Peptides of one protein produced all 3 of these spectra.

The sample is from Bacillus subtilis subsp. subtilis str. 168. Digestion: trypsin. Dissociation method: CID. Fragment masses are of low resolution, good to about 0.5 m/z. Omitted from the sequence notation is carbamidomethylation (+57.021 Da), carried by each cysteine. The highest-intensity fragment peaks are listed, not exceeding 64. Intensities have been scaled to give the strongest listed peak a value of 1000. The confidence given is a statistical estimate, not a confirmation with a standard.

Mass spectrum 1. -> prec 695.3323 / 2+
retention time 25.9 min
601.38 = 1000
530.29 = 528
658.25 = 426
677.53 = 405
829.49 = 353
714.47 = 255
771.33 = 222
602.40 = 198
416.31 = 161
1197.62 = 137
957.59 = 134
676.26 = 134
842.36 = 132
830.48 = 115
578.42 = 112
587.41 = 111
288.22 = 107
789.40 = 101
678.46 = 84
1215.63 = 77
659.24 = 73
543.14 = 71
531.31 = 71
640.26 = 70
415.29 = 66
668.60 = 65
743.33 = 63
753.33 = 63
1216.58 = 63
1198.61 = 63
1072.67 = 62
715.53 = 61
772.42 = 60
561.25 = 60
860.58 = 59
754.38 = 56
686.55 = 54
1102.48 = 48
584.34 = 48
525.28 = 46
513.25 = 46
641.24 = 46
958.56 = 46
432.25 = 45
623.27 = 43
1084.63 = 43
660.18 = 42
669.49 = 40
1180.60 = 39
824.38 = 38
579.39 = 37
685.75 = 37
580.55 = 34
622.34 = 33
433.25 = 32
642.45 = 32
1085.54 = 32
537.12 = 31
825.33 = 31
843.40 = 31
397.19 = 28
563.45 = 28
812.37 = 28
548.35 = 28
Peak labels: 288.22 y2 +IR; 416.31 y3 +Q; 530.29 y4 +N; 601.38 y5 +A; 714.47 y6 +I; 829.49 y7 +D; 957.59 y8 +Q; 1072.67 y9 +D; 587.41 y10++ +T; 561.25 b5; 676.26 b6 +D; 789.40 b7 +I; 1102.48 b10 +ANQ; 1215.63 b11 +I; 513.25 y4-NH3; 584.34 y5-NH3; 812.37 y7-NH3; 578.42 y10-H2O++; 658.25 b6-H2O; 771.33 b7-H2O; 842.36 b8-H2O; 1197.62 b11-H2O; 531.31 y4 iso1; 602.40 y5 iso1; 715.53 y6 iso1; 830.48 y7 iso1; 958.56 y8 iso1; 1216.58 b11 iso1
Peptide call: ESTDQDIANQIR 99%

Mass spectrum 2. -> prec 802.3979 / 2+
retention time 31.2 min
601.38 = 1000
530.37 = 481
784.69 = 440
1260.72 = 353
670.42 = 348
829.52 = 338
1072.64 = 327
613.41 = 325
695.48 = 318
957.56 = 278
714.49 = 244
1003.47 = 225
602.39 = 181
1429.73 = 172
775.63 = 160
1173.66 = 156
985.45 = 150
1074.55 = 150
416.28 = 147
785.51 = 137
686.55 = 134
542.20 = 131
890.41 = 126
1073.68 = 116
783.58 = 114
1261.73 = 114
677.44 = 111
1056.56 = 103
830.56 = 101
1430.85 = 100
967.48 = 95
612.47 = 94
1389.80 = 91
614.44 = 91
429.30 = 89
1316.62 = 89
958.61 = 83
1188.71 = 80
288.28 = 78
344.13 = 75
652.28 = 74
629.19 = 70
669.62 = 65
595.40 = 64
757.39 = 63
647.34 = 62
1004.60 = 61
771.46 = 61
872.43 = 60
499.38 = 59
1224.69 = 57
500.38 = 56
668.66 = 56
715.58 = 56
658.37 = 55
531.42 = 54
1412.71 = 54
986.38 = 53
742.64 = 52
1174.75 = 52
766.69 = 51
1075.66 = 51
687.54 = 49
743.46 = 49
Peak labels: 288.28 y2 +IR; 416.28 y3 +Q; 530.37 y4 +N; 601.38 y5 +A; 714.49 y6 +I; 829.52 y7 +D; 957.56 y8 +Q; 1072.64 y9 +D; 1173.66 y10 +T; 1260.72 y11 +S; 1389.80 y12 +E; 695.48 y12++; 344.13 b3 +TLE; 647.34 b6 +STD; 890.41 b8 +QD; 1003.47 b9 +I; 1074.55 b10 +A; 1188.71 b11 +N; 1316.62 b12 +Q; 1429.73 b13 +I; 686.55 y12-H2O++; 629.19 b6-H2O; 757.39 b7-H2O; 872.43 b8-H2O; 985.45 b9-H2O; 1056.56 b10-H2O; 1412.71 b13-NH3; 531.42 y4 iso1; 602.39 y5 iso1; 715.58 y6 iso1; 830.56 y7 iso1; 958.61 y8 iso1; 986.38 b9-H2O iso1; 1004.60 b9 iso1; 1073.68 y9 iso1; 1075.66 b10 iso1; 1174.75 y10 iso1; 1261.73 y11 iso1; 1430.85 b13 iso1
Peptide call: TLESTDQDIANQIR 99%

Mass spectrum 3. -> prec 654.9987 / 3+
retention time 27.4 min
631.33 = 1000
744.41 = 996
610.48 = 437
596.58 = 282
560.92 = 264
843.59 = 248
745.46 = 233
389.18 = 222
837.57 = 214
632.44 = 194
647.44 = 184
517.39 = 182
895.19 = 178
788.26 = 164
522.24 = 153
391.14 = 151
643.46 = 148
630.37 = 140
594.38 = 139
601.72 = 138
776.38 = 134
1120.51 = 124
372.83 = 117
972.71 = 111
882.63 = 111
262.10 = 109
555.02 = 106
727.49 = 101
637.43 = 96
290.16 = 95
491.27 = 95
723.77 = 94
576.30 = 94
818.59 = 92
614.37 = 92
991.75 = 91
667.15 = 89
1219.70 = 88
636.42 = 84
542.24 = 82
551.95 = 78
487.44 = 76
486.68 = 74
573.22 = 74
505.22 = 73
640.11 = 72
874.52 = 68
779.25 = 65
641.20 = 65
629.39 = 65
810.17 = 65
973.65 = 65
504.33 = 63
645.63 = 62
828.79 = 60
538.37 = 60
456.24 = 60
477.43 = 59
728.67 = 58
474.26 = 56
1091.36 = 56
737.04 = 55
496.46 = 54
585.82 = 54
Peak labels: 290.16 y2 +DR; 389.18 y3 +V; 517.39 y4 +Q; 631.33 y5 +N; 744.41 y6 +L; 372.83 y6++; 843.59 y7 +V; 972.71 y8 +E; 486.68 y8++; 594.38 y10++ +SQ; 737.04 y13++ +GVE; 818.59 y14++ +Y; 882.63 y15++ +Q; 491.27 b4; 647.44 b6 +GV; 776.38 b7 +E; 496.46 b9++ +SQ; 1120.51 b10 +E; 560.92 b10++; 1219.70 b11 +V; 610.48 b11++; 667.15 b12++ +L; 723.77 b13++ +N; 788.26 b14++ +Q; 837.57 b15++ +V; 895.19 b16++ +D; 614.37 y5-NH3; 474.26 b4-NH3; 629.39 b6-H2O; 630.37 b6-NH3; 551.95 b10-H2O++; 632.44 y5 iso1; 745.46 y6 iso1; 973.65 y8 iso1
Peptide call: AKQYGVESQEVLNQVDR 99%

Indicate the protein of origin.
Protein YukE (yukE, C0SP85).

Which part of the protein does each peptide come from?
AKQYGVESQEVLNQVDR (16-32), TLESTDQDIANQIR (83-96), ESTDQDIANQIR (85-96).

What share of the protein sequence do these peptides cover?
Of the 97 residues in the protein, the peptides cover 31, or 32%.